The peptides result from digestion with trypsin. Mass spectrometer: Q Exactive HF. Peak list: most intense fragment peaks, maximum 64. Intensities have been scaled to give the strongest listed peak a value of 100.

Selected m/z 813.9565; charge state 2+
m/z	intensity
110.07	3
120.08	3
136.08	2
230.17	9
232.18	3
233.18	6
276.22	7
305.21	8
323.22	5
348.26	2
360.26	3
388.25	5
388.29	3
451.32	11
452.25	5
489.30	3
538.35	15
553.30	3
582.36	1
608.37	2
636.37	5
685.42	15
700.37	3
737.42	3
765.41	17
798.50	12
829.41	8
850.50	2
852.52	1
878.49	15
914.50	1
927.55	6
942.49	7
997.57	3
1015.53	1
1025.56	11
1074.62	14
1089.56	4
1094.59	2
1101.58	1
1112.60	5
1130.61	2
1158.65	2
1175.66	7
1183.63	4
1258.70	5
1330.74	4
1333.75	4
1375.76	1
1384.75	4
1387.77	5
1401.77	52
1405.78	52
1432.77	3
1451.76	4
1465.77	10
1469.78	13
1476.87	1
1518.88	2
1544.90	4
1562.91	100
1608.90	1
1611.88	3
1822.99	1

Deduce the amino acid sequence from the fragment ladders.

Precursor at m/z 813.9565 and 2+, hence neutral mass 1625.898 Da.

Reading the y ions from the C-terminus, with water plus a proton (19.018) as the start:
y1 451.32: +432.30 = K(+304.21)
y2 538.35: +87.03 = S
y3 685.42: +147.07 = F
y4 798.50: +113.08 = L/I
y5 927.55: +129.05 = E
y6 1074.62: +147.07 = F
y7 1175.66: +101.04 = T
From the end of the y ladder to the whole peptide (MH+): 451.25 = M(+15.99) with the terminal +304.21

b series, read from the N-terminus, starting from a proton (1.007):
b1 452.25: +451.24 = M(+15.99) with the terminal +304.21
b2 553.30: +101.05 = T
b3 700.37: +147.07 = F
b4 829.41: +129.04 = E
b5 942.49: +113.08 = L/I
b6 1089.56: +147.07 = F
What is left from the last b ion to MH+ less water: 519.34 = a mass that would fit K(+304.21) + S

Answer: the peptide is [TMTpro]-M[Oxidation]TFELFSK[TMTpro], with calculated mass 1625.898 Da. Telling L from I takes more than these masses.

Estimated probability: 0.99
Labelled peaks:
  765.41 b4-CH4SO
  685.42 y3
  538.35 y2
  878.49 b5-CH4SO
  1074.62 y6
  798.50 y4
  451.32 y1
  1025.56 b6-CH4SO
  829.41 b4
  305.21 cleaved tag
  1175.66 y7
  942.49 b5
  927.55 y5
  1112.60 b7-CH4SO
  452.25 b1
  636.37 b3-CH4SO
  1089.56 b6
  489.30 b2-CH4SO
  700.37 b3
  120.08 immonium F
  553.30 b2
  1158.65 y7-NH3
  914.50 a5